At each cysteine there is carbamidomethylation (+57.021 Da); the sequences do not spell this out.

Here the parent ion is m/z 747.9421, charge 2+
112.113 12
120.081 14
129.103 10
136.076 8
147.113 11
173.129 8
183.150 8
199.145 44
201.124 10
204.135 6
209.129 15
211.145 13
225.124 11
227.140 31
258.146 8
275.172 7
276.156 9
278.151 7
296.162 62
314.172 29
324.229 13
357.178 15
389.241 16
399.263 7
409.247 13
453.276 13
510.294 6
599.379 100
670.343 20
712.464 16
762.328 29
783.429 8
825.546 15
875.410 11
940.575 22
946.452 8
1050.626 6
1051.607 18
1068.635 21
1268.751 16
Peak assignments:
- 147.11: y1 +K
- 276.16: y2 +E
- 389.24: y3 +L
- 599.38: y5 +PL
- 712.46: y6 +L
- 825.55: y7 +L
- 940.58: y8 +D
- 1068.64: y9 +Q
- 1268.75: y11 +SI
- 227.14: b2 +[+26.0157]-IS
- 314.17: b3 +S
- 670.34: b6 +IQD
- 783.43: b7 +L
- 129.10: y1-H2O
- 258.15: y2-H2O
- 1050.63: y9-H2O
- 1051.61: y9-NH3
- 209.13: b2-H2O
- 296.16: b3-H2O
- 409.25: b4-H2O
- 112.11: a1
- 199.15: a2
- 173.13: int. SI-CO
- 183.15: int. LP-CO
- 201.12: int. SI
- 211.15: int. LP
- 324.23: int. LLP
- 357.18: int. IQD
- 453.28: int. PLLE
Suggested sequence: [+26.0157]-ISSIQDLLPLLEK
Conf.: 0.90
PTMs: an acetaldehyde adduct on the N-terminus
Intensity explained: 84%
Bonds covered: 10 of 12
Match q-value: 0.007
From protein: Chaperonin GroEL (groL2, A0ABY3Z609)
Position in protein: 225-237
Neutral mass: 1493.870 Da
Order not fixed by the main ion series: I1-S2, P9-L10

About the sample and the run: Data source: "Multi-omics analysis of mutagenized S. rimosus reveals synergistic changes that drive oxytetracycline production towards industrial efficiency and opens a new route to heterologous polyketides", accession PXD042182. The sample material stems from Streptomyces rimosus subsp. rimosus. Recorded for this sample: material: cells. The proteins were cleaved with trypsin. The instrument in this experiment was Q Exactive HF. Note that fragments of known charge are reported as if singly charged.